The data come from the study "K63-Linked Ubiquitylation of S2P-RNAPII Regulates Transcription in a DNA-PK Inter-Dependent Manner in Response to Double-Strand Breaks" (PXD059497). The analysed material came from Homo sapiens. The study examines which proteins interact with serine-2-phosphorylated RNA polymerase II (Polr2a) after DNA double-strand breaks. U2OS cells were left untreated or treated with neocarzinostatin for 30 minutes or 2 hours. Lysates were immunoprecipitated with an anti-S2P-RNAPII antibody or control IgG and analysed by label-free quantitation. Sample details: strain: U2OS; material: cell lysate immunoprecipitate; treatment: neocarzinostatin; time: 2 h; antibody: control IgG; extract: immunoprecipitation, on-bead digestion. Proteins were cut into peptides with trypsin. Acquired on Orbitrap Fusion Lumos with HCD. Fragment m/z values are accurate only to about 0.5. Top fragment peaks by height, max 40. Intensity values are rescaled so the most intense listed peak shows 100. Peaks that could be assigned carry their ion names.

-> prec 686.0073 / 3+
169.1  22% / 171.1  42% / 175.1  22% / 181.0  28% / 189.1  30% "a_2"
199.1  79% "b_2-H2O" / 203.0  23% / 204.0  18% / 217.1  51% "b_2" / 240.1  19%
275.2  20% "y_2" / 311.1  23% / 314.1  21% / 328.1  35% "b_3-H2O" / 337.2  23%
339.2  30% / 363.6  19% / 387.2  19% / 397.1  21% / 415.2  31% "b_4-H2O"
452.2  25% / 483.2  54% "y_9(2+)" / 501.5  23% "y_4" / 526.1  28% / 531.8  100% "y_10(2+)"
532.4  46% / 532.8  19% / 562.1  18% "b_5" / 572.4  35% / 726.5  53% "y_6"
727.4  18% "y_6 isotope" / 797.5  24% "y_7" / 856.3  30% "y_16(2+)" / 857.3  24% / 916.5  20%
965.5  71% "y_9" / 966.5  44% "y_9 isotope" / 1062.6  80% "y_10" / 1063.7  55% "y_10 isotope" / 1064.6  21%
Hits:
* ESESESDETPPAAPQLIKK (prob. 99%)
Modifications: none
Formula: C87H142N22O35
Monoisotopic mass: 2055.0008 Da
Error: -0.4 ppm
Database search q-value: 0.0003
Measured neutral mass: 2055.000 Da
Order taken from the database: E1-S2, S4-E5, S6-T9, P11-A12, P14-Q15